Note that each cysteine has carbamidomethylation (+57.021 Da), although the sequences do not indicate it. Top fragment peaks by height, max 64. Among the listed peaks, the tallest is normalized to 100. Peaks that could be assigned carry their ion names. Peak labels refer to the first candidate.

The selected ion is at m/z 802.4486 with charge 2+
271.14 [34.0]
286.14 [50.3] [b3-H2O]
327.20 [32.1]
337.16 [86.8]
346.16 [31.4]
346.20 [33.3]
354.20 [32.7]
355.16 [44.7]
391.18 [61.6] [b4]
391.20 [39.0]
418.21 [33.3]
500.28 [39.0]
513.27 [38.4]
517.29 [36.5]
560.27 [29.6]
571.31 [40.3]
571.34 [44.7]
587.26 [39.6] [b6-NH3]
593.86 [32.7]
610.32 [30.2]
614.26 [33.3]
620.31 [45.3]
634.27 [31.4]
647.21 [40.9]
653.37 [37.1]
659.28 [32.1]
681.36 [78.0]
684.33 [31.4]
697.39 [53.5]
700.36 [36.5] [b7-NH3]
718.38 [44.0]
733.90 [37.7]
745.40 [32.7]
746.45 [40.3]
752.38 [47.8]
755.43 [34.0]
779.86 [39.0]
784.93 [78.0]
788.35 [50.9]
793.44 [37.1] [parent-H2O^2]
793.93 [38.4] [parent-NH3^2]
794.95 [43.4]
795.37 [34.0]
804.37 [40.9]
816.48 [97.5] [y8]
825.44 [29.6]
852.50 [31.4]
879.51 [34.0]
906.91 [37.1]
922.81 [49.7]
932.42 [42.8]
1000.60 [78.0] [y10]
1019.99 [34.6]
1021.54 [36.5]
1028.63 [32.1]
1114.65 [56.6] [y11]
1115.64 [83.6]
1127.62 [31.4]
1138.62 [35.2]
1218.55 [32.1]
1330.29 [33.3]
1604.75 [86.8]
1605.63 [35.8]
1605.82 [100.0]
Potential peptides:
* TTTSVNLAASLGVLEK (probable)
Precursor mass error: -0.1 ppm | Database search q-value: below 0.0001 | Precursor neutral mass: 1602.883 Da | Residues the ladder does not order: T1-S4, L7-A8, A9-K16

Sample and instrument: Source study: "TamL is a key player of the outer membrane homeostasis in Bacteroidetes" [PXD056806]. The sample analysed here came from Flavobacterium johnsoniae. Recorded for this sample: medium: CYE medium. The digest was prepared with trypsin. Data were collected on timsTOF Pro.